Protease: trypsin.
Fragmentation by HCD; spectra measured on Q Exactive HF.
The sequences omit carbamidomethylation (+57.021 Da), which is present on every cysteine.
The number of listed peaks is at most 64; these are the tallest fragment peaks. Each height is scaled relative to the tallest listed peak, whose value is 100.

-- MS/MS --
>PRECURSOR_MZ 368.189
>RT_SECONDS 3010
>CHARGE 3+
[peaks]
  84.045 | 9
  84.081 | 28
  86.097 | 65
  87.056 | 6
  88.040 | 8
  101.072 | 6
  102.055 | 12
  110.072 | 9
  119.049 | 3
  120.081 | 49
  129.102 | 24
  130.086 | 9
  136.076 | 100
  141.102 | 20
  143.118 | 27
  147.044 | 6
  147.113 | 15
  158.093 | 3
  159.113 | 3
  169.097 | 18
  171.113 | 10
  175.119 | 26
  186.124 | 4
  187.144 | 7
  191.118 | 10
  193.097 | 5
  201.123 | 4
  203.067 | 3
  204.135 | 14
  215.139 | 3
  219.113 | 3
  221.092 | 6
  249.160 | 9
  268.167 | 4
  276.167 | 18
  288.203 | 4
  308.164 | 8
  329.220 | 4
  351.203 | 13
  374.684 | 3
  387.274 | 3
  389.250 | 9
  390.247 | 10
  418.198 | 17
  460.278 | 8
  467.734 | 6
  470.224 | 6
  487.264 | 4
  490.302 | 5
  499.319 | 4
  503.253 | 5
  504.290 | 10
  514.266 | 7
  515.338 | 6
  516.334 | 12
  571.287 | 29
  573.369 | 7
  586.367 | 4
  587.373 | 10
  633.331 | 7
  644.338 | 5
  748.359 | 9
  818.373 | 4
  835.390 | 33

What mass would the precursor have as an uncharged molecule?
The calculation (m/z − 1.00728) × 3 returns 1101.545 Da.

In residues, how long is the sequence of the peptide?
The peptide has 10 residues.

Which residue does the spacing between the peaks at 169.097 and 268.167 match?
Peak-to-peak difference 99.070; matches valine (V), residue mass 99.068.

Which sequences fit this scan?
PAVSDENSKR
Match probability: 99%

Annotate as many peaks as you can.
{"imm E-H2O": 84.045, "imm K-NH3": 84.081, "imm N": 87.056, "imm D": 88.040, "imm E": 102.055, "a2": 141.102, "y1-NH3": 158.093, "b2": 169.097, "y1": 175.119, "b3": 268.167, "y5-H2O++": 308.164, "y6++": 374.684, "y3": 390.247, "y7++": 418.198, "y8++": 467.734, "b5": 470.224, "y4-NH3": 487.264, "y9++": 503.253, "y4": 504.290, "y5": 633.331, "y6": 748.359, "y7-NH3": 818.373, "y7": 835.390}

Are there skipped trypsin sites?
1, located after K9.

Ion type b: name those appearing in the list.
b2, b3 and b5.